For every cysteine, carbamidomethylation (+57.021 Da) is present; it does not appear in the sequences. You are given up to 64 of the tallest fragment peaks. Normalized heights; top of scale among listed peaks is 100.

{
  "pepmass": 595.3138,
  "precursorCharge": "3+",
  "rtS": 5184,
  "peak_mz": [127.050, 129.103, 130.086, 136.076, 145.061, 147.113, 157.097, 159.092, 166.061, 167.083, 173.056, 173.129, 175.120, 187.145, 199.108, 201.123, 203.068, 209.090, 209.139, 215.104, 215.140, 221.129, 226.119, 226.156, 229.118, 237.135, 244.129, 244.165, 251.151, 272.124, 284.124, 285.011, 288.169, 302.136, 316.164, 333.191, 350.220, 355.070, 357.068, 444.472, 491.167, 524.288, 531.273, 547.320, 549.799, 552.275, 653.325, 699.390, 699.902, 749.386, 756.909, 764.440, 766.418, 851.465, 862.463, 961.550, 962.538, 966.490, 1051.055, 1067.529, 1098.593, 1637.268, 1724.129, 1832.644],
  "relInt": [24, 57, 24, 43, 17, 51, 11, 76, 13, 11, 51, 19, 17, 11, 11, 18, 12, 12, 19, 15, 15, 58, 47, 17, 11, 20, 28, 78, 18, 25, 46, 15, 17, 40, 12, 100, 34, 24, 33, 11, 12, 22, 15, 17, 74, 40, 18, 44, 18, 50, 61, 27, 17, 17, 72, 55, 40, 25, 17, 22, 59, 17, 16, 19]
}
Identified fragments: y1 at 147.113 | y2 at 333.191 | y4 at 547.320 | y6 at 749.386 | y7 at 862.463 | y8 at 961.550 | y9 at 1098.593 | y9++ at 549.799 | y12++ at 699.390 | y13++ at 756.909 | b2 at 173.056 | b3 at 272.124 | y1-H2O at 129.103 | y1-NH3 at 130.086 | y2-NH3 at 316.164 | a2 at 145.061 | a3 at 244.129 | int(GV) at 157.097 | int(LS-CO) at 173.129 | int(TI-CO) at 187.145 | int(LS) at 201.123 | int(DS) at 203.068 | int(HV-CO) at 209.139 | int(VD) at 215.104 | int(TI) at 215.140 | int(HV) at 237.135 | int(IH) at 251.151 | int(VDS-H2O) at 284.124 | int(VDS) at 302.136 | int(VIH) at 350.220 | immonium W at 159.092
Top hit: DGVDSVIHVLSDTIWK (confident, 99%)
Calculated monoisotopic mass: 1782.9152 Da | Intensity explained: 60% | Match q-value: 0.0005 | Order taken from the database: D1-G2, S5-I7, S11-D12, T13-I14

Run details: Cleavage enzyme: trypsin. Fragmentation = HCD.